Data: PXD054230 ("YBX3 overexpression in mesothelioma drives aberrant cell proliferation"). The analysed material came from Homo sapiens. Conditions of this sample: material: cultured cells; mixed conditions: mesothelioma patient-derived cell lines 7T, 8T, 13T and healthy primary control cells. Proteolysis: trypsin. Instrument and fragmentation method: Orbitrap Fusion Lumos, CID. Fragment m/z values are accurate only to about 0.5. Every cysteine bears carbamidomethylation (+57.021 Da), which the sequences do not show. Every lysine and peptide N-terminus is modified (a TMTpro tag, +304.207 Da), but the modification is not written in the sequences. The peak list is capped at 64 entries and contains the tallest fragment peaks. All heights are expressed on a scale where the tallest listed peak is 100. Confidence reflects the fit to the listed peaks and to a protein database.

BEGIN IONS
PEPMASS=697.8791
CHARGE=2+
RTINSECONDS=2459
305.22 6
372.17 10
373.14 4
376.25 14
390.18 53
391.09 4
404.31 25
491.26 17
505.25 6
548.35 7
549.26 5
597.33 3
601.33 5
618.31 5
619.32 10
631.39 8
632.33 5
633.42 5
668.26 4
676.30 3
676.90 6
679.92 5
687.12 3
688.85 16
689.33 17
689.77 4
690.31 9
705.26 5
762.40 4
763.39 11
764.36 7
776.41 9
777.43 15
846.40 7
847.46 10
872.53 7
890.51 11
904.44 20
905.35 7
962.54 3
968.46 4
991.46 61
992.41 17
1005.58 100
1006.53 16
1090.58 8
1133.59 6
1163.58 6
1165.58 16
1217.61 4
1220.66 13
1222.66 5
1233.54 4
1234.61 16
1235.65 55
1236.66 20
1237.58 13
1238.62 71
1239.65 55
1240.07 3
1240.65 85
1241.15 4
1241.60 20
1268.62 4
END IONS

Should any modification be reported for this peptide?
No, none to report.

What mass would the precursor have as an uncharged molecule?
Multiplying (m/z − 1.00728) by 2 gives a neutral mass of 1393.744 Da.

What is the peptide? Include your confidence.
VSQASIDQSR - 99%

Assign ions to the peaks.
372.17 → y3-H2O
376.25 → a1
390.18 → y3
391.09 → y3 13C
404.31 → b1
491.26 → b2
505.25 → y4
618.31 → y5
619.32 → b3
688.85 → parent-H2O++
705.26 → y6
776.41 → y7
777.43 → b5
872.53 → b6-H2O
890.51 → b6
904.44 → y8
905.35 → y8 13C
991.46 → y9
992.41 → y9 13C
1005.58 → b7
1006.53 → b7 13C
1133.59 → b8
1220.66 → b9